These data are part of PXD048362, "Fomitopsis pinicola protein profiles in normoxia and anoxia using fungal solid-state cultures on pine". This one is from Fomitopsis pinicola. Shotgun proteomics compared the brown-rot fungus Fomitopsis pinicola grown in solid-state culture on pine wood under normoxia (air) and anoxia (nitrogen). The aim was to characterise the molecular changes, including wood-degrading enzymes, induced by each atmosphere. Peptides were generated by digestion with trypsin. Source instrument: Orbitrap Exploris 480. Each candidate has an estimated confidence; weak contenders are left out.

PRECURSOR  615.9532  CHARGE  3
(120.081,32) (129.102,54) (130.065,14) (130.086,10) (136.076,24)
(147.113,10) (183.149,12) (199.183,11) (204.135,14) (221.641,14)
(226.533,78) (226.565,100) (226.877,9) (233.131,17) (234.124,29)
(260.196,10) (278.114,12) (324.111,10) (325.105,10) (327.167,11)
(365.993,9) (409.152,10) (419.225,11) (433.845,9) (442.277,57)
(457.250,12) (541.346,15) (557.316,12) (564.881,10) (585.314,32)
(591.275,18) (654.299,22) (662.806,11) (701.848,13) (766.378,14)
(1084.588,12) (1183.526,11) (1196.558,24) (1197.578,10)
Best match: NFM[Oxidation]IQGGDFTKGDGTGGK
Posterior probability: 90%
PTMs: oxidation on M3 | Molecular formula: C78H120N22O28S | Calculated monoisotopic mass: 1844.8363 Da | Mass error: +0.8 ppm | Backbone bonds with an ion: 7 of 17 | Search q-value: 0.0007 | Precursor neutral mass: 1844.838 Da | Residues the ladder does not order: N1-M3, G6-K11, G12-D13, G14-G16
Fragment assignments: 120.081 is imm. F | 129.102 is y(1)-H2O | 130.086 is y(1)-NH3 | 147.113 is y(1) | 204.135 is y(2) | 234.124 is a(2) | 409.152 is b(3) | 419.225 is y(5) | 591.275 is y(7) | 654.299 is y(14)-NH3^2 | 662.806 is y(14)^2 | 1196.558 is y(13)